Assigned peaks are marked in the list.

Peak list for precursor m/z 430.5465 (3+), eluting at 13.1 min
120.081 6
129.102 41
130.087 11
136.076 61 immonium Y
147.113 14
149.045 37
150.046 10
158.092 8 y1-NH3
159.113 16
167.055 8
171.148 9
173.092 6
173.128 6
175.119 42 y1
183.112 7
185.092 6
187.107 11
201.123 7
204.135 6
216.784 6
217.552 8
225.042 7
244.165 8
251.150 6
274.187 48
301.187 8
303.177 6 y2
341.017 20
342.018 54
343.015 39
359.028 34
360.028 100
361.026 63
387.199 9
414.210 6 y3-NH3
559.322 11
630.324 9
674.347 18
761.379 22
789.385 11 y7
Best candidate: YSLHGDSVQQR (90%)
Calculated mass: 1288.6160 Da; Mass error: +1.3 ppm; Intensity explained: 17%; Protein match: Centrosomal protein of 128 kDa (Cep128, Q8BI22); Location: 1001-1011; Species: Mus musculus; Order not shown by the fragments: Y1-H4, G5-Q9

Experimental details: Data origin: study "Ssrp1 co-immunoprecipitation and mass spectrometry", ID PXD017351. Taxon: Mus musculus. Sample details: strain: E14 embryonic stem cells; material: cells; treatment: control: 3HA tag only (empty pCAG-3HA); extract: anti-HA immunoprecipitation. Proteins were cut into peptides with trypsin. Instrument used: Q Exactive. Fragmentation used: HCD.